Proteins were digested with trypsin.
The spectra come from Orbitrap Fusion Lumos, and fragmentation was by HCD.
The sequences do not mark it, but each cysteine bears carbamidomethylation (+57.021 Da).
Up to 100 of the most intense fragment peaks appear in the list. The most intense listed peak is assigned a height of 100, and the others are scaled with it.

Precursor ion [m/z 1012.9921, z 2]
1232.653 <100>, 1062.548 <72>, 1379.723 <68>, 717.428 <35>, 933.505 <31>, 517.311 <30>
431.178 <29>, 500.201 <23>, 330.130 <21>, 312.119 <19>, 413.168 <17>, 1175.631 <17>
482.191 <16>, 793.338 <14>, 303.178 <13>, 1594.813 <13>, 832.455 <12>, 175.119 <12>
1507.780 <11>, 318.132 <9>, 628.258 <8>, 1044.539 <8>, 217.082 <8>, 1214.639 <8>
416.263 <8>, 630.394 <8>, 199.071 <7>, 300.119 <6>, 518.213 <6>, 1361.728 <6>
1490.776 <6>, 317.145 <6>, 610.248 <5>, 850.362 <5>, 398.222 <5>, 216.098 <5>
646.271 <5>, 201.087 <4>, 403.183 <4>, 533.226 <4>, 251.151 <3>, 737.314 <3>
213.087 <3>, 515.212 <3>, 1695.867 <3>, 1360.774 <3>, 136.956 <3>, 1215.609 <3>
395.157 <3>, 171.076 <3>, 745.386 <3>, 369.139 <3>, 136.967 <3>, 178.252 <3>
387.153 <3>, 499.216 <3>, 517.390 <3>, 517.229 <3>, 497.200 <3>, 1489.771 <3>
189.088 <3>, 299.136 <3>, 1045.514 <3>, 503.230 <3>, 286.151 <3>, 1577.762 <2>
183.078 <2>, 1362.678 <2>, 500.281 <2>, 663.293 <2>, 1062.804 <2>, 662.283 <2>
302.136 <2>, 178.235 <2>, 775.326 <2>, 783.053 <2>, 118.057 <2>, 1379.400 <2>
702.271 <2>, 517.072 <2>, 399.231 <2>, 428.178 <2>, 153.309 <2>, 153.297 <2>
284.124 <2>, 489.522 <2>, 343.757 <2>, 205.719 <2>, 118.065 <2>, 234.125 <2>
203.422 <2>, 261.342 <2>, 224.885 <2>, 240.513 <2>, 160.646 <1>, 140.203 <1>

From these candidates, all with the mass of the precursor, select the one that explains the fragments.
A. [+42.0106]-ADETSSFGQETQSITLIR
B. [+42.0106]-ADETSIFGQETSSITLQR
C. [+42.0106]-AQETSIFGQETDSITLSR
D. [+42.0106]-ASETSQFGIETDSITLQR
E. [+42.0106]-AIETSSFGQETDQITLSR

D ([+42.0106]-ASETSQFGIETDSITLQR). Number of matched b and y ions: 1 for A, 6 for B, 1 for C, 22 for D and 5 for E.

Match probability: 99%
Explained peaks: 171.076 -> int. TS-H2O | 175.119 -> y1 | 183.078 -> b2-H2O | 189.088 -> int. TS | 199.071 -> int. SE-H2O | 201.087 -> b2 | 216.098 -> int. SQ | 217.082 -> int. SE | 286.151 -> y2-NH3 | 299.136 -> int. TSQ-H2O | 300.119 -> int. SET-H2O | 302.136 -> a3 | 303.178 -> y2 | 312.119 -> b3-H2O | 317.145 -> int. TSQ | 318.132 -> int. SET | 330.130 -> b3 | 403.183 -> a4 | 413.168 -> b4-H2O | 416.263 -> y3 | 431.178 -> b4 | 500.201 -> b5-H2O | 500.281 -> y4-NH3 | 517.311 -> y4 | 518.213 -> b5 | 628.258 -> b6-H2O | 630.394 -> y5 | 646.271 -> b6 | 717.428 -> y6 | 745.386 -> y13-H2O^2+ | 775.326 -> b7-H2O | 793.338 -> b7 | 832.455 -> y7 | 850.362 -> b8 | 933.505 -> y8 | 1044.539 -> y9-H2O | 1045.514 -> y9-NH3 | 1062.548 -> y9 | 1175.631 -> y10 | 1214.639 -> y11-H2O | 1232.653 -> y11 | 1379.723 -> y12 | 1489.771 -> y13-H2O | 1507.780 -> y13 | 1594.813 -> y14 | 1695.867 -> y15